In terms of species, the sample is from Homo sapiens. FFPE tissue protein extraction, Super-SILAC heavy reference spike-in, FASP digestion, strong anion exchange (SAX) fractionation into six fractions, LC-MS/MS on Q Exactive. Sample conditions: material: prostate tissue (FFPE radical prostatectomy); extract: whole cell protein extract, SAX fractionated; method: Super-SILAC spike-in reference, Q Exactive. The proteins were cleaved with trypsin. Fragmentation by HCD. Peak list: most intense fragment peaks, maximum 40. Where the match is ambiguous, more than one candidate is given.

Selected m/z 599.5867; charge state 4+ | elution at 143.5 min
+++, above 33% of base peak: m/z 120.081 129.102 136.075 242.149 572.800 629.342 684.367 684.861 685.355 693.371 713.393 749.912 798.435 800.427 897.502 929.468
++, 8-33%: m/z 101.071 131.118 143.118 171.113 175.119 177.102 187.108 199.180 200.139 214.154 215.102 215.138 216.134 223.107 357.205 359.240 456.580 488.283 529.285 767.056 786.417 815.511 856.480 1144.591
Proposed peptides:
* AKEIGADLVLQISKESPQEIAR (confidence 99%)
Modified residues: none | Molecular formula: C104H179N29O35 | Intensity explained: 73% | Backbone bonds with an ion: 14 of 21 | Source protein: Sorbitol dehydrogenase (SORD, Q00796) | Position in protein: 213-234 | Taxon: Homo sapiens | Observed mass: 2394.318 Da | Order not fixed by the main ion series: A1-K2, E3-D7, P17-Q18, I20-A21
Fragment ions:
175.12	y1 +R
359.24	y3 +IA
488.28	y4 +E
713.39	y6 +PQ
800.43	y7 +S
929.47	y8 +E
529.29	y9^2+ +K
1144.59	y10 +S
572.80	y10^2+
629.34	y11^2+ +I
693.37	y12^2+ +Q
749.91	y13^2+ +L
200.14	b2 +AK
685.36	b7
798.44	b8 +L
897.50	b9 +V
684.37	y12-H2O^2+
684.86	y12-NH3^2+
143.12	int(IG-CO)
171.11	int(IG)
214.15	int(LQ-CO)
216.13	int(SK)
242.15	int(LQ)
101.07	imm(Q)